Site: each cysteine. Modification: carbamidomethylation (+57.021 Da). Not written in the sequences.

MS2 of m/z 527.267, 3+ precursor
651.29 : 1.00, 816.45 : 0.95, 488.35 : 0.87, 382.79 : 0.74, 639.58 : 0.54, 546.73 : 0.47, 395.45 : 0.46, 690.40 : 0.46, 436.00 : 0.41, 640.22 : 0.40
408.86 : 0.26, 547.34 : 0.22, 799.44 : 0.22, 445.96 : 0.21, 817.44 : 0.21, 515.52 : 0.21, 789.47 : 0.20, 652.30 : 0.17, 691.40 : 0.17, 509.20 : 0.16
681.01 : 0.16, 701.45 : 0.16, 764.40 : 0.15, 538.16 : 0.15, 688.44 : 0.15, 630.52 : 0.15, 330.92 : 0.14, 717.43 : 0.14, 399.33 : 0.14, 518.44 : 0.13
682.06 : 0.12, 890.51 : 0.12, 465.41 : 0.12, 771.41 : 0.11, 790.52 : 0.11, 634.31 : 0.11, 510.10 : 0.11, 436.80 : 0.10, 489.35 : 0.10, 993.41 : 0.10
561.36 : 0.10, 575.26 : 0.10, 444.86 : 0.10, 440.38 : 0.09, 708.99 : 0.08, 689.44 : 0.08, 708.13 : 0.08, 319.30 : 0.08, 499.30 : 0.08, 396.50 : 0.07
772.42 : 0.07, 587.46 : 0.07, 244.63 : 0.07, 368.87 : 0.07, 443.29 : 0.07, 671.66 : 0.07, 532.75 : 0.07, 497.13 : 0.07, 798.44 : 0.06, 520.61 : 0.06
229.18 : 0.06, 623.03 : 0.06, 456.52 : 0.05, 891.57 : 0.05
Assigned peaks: 488.35: y4+; 244.63: y4++; 587.46: y5+ +V; 701.45: y6+ +N; 816.45: y7+ +D; 408.86: y7++; 465.41: y8++ +I; 538.16: b4+; 651.29: b5+ +L; 764.40: b6+ +I; 382.79: b6++; 440.38: b7++ +D; 993.41: b8+ +N; 546.73: b9++ +V; 717.43: b12++ +PML; 798.44: y7-H2O+; 799.44: y7-NH3+; 634.31: b5-NH3+; 489.35: y4+ 13C; 652.30: b5+ 13C; 817.44: y7+ 13C
Likeliest peptide: MYENLIDNVPMLK
P(correct): 99%
Calculated mass: 1578.7786 Da
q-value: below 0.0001
Observed mass: 1578.779 Da
Stretches of unproven order: M1-N4, P10-L12

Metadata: The sample was obtained from Magallana gigas. Recorded for this sample: material: gill mitochondria; extract: phosphoprotein-enriched mitochondrial proteins. Cleavage enzyme: trypsin. Expect fragment mass errors of up to 0.5 m/z.